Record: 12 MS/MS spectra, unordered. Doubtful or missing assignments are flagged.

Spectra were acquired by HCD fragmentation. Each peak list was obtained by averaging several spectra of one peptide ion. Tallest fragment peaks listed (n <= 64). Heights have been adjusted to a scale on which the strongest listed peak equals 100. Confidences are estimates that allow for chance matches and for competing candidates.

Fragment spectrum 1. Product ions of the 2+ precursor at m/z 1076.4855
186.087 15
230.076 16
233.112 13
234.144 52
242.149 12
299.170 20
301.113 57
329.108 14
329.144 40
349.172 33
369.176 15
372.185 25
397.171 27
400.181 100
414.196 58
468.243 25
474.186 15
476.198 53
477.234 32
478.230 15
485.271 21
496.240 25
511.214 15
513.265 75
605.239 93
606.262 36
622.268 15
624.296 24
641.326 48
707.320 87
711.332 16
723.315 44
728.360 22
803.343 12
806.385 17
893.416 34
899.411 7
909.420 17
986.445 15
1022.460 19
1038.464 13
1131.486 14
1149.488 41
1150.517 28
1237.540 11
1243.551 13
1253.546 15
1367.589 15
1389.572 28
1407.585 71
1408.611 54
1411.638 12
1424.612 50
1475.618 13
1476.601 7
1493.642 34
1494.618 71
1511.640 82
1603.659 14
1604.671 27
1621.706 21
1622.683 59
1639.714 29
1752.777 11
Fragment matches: b4 400.18 | y5-NH3 605.24 | y14 1511.64 | b5 513.27 | y13-NH3 1407.59 | y14-NH3 1494.62 | y15-NH3 1622.68 | internal-DNAL 414.20 | internal-DNA 301.11 | y13-NH3 isotope 1408.61 | y4-NH3 476.20 | y13 1424.61 | b6 641.33 | y6 723.32 | y10-NH3 1149.49 | b3 329.14 | y14-H2O 1493.64 | y15 1639.71 | b5-NH3 496.24 | a4 372.19 | b6-NH3 624.30 | b7 728.36 | y15-H2O 1621.71 | a5 485.27 | internal-NAL 299.17 | y8 909.42 | internal-DN 230.08 | b7-NH3 711.33 | y5 622.27 | y12 1367.59 | y11 1253.55 | internal-TEQD 474.19 | internal-NA 186.09 | b10 986.45 | y2-NH3 233.11 | b12 1243.55 | y9 1038.46 | b14-H2O 1411.64 | internal-LQ 242.15 | y16 1752.78 | b9 899.41
Call: VDNALQSGNSQESVTEQDSK[Oxidation]
Confidence: firm
Lower-ranked matches: none found

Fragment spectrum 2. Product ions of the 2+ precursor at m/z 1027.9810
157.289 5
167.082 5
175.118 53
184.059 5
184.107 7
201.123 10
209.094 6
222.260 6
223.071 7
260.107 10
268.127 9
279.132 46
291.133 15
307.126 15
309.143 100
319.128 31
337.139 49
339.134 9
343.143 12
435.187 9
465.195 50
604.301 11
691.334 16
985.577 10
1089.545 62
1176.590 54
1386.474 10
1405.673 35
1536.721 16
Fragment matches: y11 1089.55 | y1 175.12 | y14 1405.67 | y15 1536.72 | y7 691.33 | y6 604.30
Call: D[Hex]IQMTQSPSTLSASVGDR
Confidence: good
Lower-ranked matches: none found

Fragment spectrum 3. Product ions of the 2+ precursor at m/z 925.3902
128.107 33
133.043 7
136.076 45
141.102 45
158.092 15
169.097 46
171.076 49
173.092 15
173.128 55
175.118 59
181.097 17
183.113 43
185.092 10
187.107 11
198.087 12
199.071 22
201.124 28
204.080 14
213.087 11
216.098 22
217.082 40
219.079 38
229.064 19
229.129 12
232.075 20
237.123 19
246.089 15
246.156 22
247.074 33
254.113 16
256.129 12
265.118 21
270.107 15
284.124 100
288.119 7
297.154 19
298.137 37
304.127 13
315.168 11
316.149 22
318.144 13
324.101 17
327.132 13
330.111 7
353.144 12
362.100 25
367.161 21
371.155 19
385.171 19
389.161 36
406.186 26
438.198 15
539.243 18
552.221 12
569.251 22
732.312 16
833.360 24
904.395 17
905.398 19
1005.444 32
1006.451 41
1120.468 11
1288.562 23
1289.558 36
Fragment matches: internal-DPA 284.12 | y1 175.12 | a2 173.13 | Imm-Y 136.08 | b2-H2O 183.11 | b3-H2O 298.14 | y11 isotope 1289.56 | y3-NH3 389.16 | y8 1005.44 | b2 201.12 | y3 406.19 | internal-N[Deamidated]MD 362.10 | y6 833.36 | y11 1288.56 | y2 246.16 | b3 316.15 | y4 569.25 | internal-PADT 385.17 | y7 isotope 905.40 | y7 904.40 | y5 732.31 | y1-NH3 158.09 | internal-ADT-H2O 270.11 | y2-NH3 229.13 | y4-NH3 552.22 | y9 1120.47 | Imm-C(cam) 133.04 | internal-ADT 288.12
Call: VTN[Deamidated]MDPADTATYYC[Carbamidomethyl]AR
Confidence: firm
Lower-ranked matches: none found

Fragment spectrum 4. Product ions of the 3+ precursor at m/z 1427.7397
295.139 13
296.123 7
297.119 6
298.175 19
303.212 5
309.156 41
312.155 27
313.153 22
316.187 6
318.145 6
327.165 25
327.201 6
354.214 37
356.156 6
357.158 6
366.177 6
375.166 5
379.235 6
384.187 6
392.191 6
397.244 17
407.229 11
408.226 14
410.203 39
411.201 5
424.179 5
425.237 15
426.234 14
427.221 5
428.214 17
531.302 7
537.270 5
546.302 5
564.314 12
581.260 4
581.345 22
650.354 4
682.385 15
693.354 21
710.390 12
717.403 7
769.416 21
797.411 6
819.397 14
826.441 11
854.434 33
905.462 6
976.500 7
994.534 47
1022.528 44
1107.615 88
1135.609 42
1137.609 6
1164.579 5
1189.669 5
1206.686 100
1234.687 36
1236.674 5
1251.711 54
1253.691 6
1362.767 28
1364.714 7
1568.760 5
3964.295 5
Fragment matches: a12 1206.69 | a11 1107.62 | a10 994.53 | b10 1022.53 | b11 1135.61 | internal-PTQ-H2O 309.16 | b12 1234.69 | b8 854.43 | b13 1362.77 | b3 312.16 | internal-PTQ 327.17 | internal-SGPA 313.15 | b5 581.35 | b6-NH3 693.35 | a7 769.42 | internal-TLT-H2O 298.18 | internal-PTQT 428.21 | a4 397.24 | b4 425.24 | a6 682.39 | y16-H2O 2+ 819.40 | b5-NH3 564.31 | b6 710.39 | a8 826.44 | b4-H2O 407.23 | y4 531.30 | y13 1364.71 | y6 717.40 | y9 976.50 | b7 797.41 | internal-MSV 318.15 | internal-KPT 327.20 | internal-TLT 316.19 | internal-LTC[Carbamidomethyl]-H2O 357.16 | y8 905.46 | y11 1164.58 | internal-LTC[Carbamidomethyl] 375.17 | y15 1568.76
Call: Q[Gln->pyro-Glu]VTLRESGPALVKPTQTLTLTC[Carbamidomethyl]TFSGFSLSTAGMSVGWIR
Confidence: good
Lower-ranked matches: none found

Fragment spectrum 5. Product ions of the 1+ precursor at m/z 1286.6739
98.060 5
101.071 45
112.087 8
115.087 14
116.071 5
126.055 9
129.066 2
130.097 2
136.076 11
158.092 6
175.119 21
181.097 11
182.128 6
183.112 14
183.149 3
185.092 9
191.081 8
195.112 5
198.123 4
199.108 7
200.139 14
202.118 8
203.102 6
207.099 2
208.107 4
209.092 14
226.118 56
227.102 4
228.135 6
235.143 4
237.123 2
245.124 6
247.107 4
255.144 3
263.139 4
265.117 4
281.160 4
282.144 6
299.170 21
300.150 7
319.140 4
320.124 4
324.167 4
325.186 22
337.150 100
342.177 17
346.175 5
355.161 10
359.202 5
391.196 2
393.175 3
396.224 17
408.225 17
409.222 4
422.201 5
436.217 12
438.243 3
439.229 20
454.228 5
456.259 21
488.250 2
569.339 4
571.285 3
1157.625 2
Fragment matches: Imm-Q 101.07 | y4 456.26 | y1 175.12 | Imm-Y 136.08 | b3 355.16 | Imm-R-NH3 112.09 | a2 199.11 | b4 454.23 | y3 359.20 | y5 569.34 | b2 227.10 | y4-H2O 438.24 | y10 1157.63
Call: EPQVYTLPPSR
Confidence: good
Lower-ranked matches: none found

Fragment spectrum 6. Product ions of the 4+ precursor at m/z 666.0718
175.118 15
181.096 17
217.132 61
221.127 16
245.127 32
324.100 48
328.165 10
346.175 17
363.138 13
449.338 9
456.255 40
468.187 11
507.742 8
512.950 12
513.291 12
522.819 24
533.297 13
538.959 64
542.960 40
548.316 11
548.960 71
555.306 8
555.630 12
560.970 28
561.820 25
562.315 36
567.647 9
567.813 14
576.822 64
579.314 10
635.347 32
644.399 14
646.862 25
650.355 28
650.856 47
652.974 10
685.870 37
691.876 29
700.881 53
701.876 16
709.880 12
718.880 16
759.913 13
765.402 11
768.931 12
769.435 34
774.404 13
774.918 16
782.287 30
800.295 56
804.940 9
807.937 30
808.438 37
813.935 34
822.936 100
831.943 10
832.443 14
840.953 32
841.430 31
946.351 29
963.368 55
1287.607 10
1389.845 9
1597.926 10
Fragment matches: b7 800.30 | b8 963.37 | b2 324.10 | y14-H2O 2+ 840.95 | y14-NH3 2+ 841.43 | b7-H2O 782.29 | b8-NH3 946.35 | y12-H2O 2+ 718.88 | y1 175.12 | y5 644.40
Call: YC[Carbamidomethyl]FQGSGYPFTFGGGTK[Hex]VEIKR
Confidence: tentative
Lower-ranked matches: YC[Carbamidomethyl]FQGSGYPFTFGGGTKVEIK[Hex]R (speculative)
The site of the modification is ambiguous.

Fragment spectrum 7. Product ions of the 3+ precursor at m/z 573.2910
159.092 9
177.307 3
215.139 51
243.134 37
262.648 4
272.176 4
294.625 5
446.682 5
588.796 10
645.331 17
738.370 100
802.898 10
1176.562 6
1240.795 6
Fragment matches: y11 2+ 738.37 | a2 215.14 | b2 243.13 | y10 2+ 645.33 | y9 2+ 588.80 | y12 2+ 802.90 | Imm-W 159.09 | y9 1176.56
Call: LEWLADIWWDDKK
Confidence: good
Lower-ranked matches: none found

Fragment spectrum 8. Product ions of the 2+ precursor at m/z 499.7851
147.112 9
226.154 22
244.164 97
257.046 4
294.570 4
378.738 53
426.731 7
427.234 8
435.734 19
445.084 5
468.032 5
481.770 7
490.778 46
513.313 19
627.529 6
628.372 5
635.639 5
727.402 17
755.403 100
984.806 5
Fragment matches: b6 755.40 | y2 244.16 | y6 2+ 378.74 | p-H2O 2+ 490.78 | y2-H2O 226.15 | internal-KRVE 513.31 | a6 727.40 | y1 147.11 | b7 2+ 426.73 | y5 628.37
Call: V[Formyl]DKRVEPK
Confidence: firm
Lower-ranked matches: none found

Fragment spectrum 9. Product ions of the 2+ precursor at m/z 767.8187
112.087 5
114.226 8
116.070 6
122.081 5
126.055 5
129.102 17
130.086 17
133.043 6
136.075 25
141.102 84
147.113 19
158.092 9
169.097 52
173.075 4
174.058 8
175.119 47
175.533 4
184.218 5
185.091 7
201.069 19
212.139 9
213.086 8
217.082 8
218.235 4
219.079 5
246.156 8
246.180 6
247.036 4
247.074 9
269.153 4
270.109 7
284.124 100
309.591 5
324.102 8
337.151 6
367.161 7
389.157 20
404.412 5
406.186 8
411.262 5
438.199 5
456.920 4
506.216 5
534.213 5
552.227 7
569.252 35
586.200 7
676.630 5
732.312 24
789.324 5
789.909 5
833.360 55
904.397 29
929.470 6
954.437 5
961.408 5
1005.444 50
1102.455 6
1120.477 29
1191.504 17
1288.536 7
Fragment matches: internal-DPA 284.12 | internal-PA-CO 141.10 | y6 833.36 | internal-PA 169.10 | y8 1005.44 | y1 175.12 | y4 569.25 | y7 904.40 | y9 1120.48 | Imm-Y 136.08 | y5 732.31 | y3-NH3 389.16 | y10 1191.50 | y1-NH3 158.09 | b2 247.07 | y2 246.16 | internal-DP 213.09 | y3 406.19 | internal-YC[Carbamidomethyl] 324.10 | internal-DT 217.08 | internal-DP-CO 185.09 | y4-NH3 552.23 | Imm-C(cam) 133.04 | y9-H2O 1102.46 | Imm-R-NH3 112.09 | a2 219.08
Call: MDPADTATYYC[Carbamidomethyl]AR
Confidence: firm
Lower-ranked matches: none found

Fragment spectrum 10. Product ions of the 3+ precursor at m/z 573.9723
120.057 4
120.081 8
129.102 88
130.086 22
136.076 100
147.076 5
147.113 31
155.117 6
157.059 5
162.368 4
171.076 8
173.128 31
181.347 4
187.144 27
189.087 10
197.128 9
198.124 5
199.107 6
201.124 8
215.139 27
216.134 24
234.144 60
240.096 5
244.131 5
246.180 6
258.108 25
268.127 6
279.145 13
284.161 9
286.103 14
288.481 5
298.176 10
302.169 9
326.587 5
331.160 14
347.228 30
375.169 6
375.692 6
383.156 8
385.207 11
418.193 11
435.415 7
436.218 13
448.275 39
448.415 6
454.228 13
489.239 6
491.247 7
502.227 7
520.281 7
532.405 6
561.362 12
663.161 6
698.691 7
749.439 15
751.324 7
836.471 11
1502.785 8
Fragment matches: Imm-Y 136.08 | y1-H2O 129.10 | y2 234.14 | y4 448.28 | y1 147.11 | y3 347.23 | y2-H2O 216.13 | y1-NH3 130.09 | y5 561.36 | internal-TIS 302.17 | internal-TIS-H2O 284.16 | b8 2+ 502.23
Call: H[Oxidation]YNP[Oxidation]SLK[Oxidation]DRLTISK
Confidence: good
Lower-ranked matches: none found

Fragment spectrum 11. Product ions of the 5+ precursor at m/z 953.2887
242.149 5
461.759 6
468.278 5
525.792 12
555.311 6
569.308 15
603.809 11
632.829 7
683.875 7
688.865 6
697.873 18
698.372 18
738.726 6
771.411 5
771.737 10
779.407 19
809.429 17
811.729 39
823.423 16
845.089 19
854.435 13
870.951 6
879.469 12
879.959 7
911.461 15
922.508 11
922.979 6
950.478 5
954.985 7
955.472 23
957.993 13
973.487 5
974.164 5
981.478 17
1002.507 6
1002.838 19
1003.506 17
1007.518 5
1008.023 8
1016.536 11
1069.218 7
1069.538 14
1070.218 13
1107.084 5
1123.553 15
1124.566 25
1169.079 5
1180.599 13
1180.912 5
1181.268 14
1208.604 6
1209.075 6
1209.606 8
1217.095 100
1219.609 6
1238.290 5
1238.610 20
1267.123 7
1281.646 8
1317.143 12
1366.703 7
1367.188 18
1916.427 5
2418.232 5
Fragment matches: y22 2+ 1217.10 | y22 3+ 811.73 | y35 3+ isotope 1238.61 | y28 3+ isotope 1002.84 | b15 2+ 779.41 | b14 2+ isotope 698.37 | b14 2+ 697.87 | y25 2+ isotope 1367.19 | b8 809.43 | y17 2+ 981.48 | y25 3+ 911.46 | b11 2+ 569.31 | y31 3+ 1123.55 | y30 3+ isotope 1069.54 | b19-NH3 2+ 957.99 | b17 2+ 879.47 | y24 2+ 1317.14 | b10 2+ 525.79 | b9 922.51 | b12-H2O 2+ 603.81 | b13 1281.65 | b17 2+ isotope 879.96 | y25 2+ 1366.70 | y30 3+ 1069.22 | b13-NH3 2+ 632.83 | b14-H2O 2+ 688.87 | b18 2+ 922.98 | y28 3+ 1002.51 | y22-NH3 2+ 1208.60 | b9 2+ 461.76 | b17-NH3 2+ 870.95 | y27 3+ 973.49 | b22-H2O 2+ 1107.08 | internal-LQ 242.15 | y9-NH3 1007.52 | y35 3+ 1238.29
Call: GVHTFPAVLQSSGLYSLSSVVTVPSSSLGTQTYIC[Carbamidomethyl]NVNHKPSNTK
Confidence: good
Lower-ranked matches: none found

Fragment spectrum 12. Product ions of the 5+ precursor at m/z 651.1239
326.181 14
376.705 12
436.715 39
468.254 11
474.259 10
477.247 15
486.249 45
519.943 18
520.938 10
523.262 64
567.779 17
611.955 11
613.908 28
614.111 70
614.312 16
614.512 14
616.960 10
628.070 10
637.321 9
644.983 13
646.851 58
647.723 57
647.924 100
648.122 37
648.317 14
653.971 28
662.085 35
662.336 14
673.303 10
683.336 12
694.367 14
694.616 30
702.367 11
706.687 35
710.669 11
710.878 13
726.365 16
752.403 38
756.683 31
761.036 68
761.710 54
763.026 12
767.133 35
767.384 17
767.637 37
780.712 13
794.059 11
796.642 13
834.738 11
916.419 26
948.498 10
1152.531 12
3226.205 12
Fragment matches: p-NH3 5+ isotope 647.92 | y26 5+ isotope 614.11 | y20 3+ 761.04 | y4 523.26 | y12 2+ 646.85 | p-NH3 5+ 647.72 | b8 2+ 486.25 | b7 2+ 436.72 | y6 752.40 | p-NH3 5+ 2nd isotope 648.12 | y19 3+ 706.69 | y26 5+ 613.91 | b16 3+ 653.97 | b15 2+ 916.42 | y14 3+ 519.94 | b9 2+ 567.78 | y26 5+ 2nd isotope 614.31 | b8-H2O 2+ 477.25 | y5 2+ 326.18 | y26 5+ 3rd isotope 614.51 | p-NH3 5+ 3rd isotope 648.32 | y13 2+ 710.88 | y6 2+ 376.71 | b20 2+ 1152.53 | y21 3+ 794.06 | b18 3+ 710.67 | y13-NH3 2+ 702.37 | y13 3+ 474.26
Call: ADYEKHKVYAC[Carbamidomethyl]EVTHQGLSSPVTKSFNR
Confidence: good
Lower-ranked matches: none found